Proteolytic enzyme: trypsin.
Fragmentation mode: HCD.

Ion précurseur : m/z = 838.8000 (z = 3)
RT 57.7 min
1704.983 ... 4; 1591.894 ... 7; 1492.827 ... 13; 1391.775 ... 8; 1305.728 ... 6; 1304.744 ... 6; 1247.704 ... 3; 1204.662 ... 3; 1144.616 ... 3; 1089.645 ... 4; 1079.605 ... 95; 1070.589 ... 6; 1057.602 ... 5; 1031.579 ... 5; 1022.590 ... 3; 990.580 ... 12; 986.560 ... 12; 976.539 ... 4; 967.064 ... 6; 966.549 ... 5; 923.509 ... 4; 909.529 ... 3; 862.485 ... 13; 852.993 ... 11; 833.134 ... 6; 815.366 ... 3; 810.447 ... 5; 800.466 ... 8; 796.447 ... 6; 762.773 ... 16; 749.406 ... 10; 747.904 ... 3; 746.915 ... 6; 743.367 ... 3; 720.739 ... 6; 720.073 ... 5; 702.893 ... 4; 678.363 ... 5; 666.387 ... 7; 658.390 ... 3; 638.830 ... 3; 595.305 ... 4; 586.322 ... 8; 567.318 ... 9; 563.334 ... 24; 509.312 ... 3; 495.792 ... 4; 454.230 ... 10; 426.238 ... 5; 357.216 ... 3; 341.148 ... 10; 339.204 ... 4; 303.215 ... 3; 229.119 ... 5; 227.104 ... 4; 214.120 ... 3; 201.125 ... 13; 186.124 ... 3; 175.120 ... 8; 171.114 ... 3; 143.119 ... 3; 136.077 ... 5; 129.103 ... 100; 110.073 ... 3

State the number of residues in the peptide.
A total of 24 residues.

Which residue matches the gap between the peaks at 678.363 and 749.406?
Measured gap 71.043 versus residue mass 71.037: a match to alanine (A).

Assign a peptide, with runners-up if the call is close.
DLKPENILVTSGGTVKLADFGLAR, highly likely

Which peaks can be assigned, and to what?
143.119: int. GL-CO
171.114: int. GL
175.120: y1
201.125: a2
227.104: int. PE
229.119: b2
339.204: b3-H2O
341.148: int. PEN
357.216: b3
454.230: int. PENI
495.792: y9 2+
563.334: y5
567.318: int. PENIL
666.387: int. PENILV
678.363: y6
720.073: y21 3+
746.915: y15 2+
749.406: y7
762.773: y22 3+
796.447: y16 2+
800.466: y23 3+
810.447: b7
833.134: p-NH3 3+
852.993: y17 2+
862.485: y8
909.529: y18 2+
966.549: y19 2+
976.539: b19 2+
990.580: y9
1022.590: b9
1070.589: y21-H2O 2+
1079.605: y21 2+
1089.645: y10
1247.704: y12
1304.744: y13
1391.775: y14
1492.827: y15
1591.894: y16
1704.983: y17